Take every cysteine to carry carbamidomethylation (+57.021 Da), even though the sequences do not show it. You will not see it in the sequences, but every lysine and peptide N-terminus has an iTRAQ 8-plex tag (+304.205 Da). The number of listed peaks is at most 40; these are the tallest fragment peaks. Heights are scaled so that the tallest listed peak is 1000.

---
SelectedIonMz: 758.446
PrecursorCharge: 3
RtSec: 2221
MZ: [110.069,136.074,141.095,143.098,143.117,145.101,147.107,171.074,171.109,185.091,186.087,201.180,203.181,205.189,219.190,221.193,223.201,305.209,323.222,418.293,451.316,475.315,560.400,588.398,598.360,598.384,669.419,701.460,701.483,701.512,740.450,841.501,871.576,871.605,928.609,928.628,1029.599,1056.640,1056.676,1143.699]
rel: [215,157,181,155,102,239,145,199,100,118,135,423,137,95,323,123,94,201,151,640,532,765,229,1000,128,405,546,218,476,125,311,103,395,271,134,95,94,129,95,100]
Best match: IGLIGLGQSTSTTAAFK
How sure: secure, 99%
Calculated mass: 2272.3252 Da
Share of listed intensity explained: 57%
Bonds covered: 13 of 16
Fragment annotation:
| m/z | ion |
|---|---|
| 588.398 | b3 |
| 475.315 | b2 |
| 418.293 | b1 |
| 669.419 | y3 |
| 451.316 | y1 |
| 701.483 | b4 |
| 598.384 | y2 |
| 740.450 | y4 |
| 560.400 | a3 |
| 305.209 | cleaved tag |
| 186.087 | int GQ |
| 928.609 | b7 |
| 841.501 | y5 |
| 1143.699 | b9 |
| 1056.676 | b8 |
| 1029.599 | y7 |

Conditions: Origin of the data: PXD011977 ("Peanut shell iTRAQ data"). The material is from Arachis hypogaea. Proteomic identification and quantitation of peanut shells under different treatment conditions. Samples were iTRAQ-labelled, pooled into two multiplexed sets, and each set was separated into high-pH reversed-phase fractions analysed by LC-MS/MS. Recorded for this sample: run type: fraction series; material: shell; extract: high-pH reversed-phase peptide fraction; itraq channels: mixed treatment conditions. The enzyme used for digestion was trypsin. Data acquired on TripleTOF 5600.